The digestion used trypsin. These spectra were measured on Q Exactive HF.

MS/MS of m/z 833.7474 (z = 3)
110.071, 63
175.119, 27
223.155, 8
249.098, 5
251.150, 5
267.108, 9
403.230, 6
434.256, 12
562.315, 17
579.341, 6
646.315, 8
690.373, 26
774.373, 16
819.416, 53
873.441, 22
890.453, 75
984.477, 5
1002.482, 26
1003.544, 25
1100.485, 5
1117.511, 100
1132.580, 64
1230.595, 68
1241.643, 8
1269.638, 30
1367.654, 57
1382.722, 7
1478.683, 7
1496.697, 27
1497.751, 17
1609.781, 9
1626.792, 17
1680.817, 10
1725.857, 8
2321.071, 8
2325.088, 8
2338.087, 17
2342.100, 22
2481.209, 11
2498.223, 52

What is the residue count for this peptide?
Number of residues: 18.

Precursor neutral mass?
2498.220 Da, found by subtracting 1.00728 from the m/z and multiplying the difference by 3.

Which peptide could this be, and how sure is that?
[TMTpro]-EQQEAIEHIDEVQNEIDR, probability 0.99

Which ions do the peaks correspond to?
1117.511 (y9); 890.453 (b5); 1230.595 (y10); 1132.580 (b7); 110.071 (immonium H); 1367.654 (y11); 819.416 (b4); 1269.638 (b8); 175.119 (y1); 1496.697 (y12); 1002.482 (y8); 690.373 (b3); 1003.544 (b6); 873.441 (y7); 1626.792 (b11); 562.315 (b2); 1497.751 (b10); 774.373 (y6); 434.256 (b1); 1680.817 (y14); 267.108 (int. EH); 1609.781 (y13); 646.315 (y5); 1241.643 (a8); 223.155 (int. HI-CO); 1725.857 (b12); 1478.683 (y12-H2O); 1382.722 (b9); 403.230 (y3); 984.477 (b14^2); 1100.485 (y9-NH3); 249.098 (int. EH-H2O); 251.150 (int. HI)

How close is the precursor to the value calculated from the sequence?
Taking 833.7476 as the calculated m/z, the error equals -0.2 ppm.

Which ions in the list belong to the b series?
b1, b2, b3, b4, b5, b6, b7, b8, b9, b10, b11, b12 and b14.

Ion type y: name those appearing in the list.
y1, y3, y5, y6, y7, y8, y9, y10, y11, y12, y13 and y14.